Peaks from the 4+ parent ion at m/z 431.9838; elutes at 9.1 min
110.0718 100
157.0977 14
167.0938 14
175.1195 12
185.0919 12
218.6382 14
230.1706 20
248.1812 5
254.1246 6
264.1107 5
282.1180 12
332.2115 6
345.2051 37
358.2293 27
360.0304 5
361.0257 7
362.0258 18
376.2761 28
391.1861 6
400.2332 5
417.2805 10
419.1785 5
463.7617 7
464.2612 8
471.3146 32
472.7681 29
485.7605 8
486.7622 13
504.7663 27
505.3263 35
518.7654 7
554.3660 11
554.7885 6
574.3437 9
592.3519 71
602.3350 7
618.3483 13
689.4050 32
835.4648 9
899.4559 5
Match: [TMT6plex]-QLM[Oxidation]HSGHPSEK[TMT6plex]
Match probability: 0.99
Other possibilities: nothing close
Modifications: a TMT 6/10/11-plex tag on the N-terminus, oxidation on M3 and a TMT 6/10/11-plex tag on K11; Elemental formula: C68[13C]8H123N19[15N]2O22S; Intensity explained: 69%; From protein: Spectrin beta chain (Sptbn1, A6JQC5); Location: 914-924
Fragment matches: 376.2761 y1, 505.3263 y2, 592.3519 y3, 689.4050 y4, 345.2051 y4++, 485.7605 y7++, 358.2293 b1, 471.3146 b2, 618.3483 b3, 899.4559 b6, 518.7654 b7++, 574.3437 y3-H2O, 835.4648 b6-CH4SO, 157.0977 internal-PS-CO, 185.0919 internal-PS, 264.1107 internal-HSG-H2O, 282.1180 internal-HSG, 419.1785 internal-HSGH, 110.0718 immonium H, 230.1706 whole tag

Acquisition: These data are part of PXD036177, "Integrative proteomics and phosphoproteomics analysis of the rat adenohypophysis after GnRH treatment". The sample derives from Rattus norvegicus. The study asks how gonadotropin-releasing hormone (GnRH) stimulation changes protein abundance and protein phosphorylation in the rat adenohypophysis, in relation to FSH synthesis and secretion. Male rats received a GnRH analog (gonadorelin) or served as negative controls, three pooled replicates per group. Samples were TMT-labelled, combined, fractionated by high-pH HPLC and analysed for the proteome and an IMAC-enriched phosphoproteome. The peptides result from digestion with trypsin. Measured on Q Exactive HF (HCD).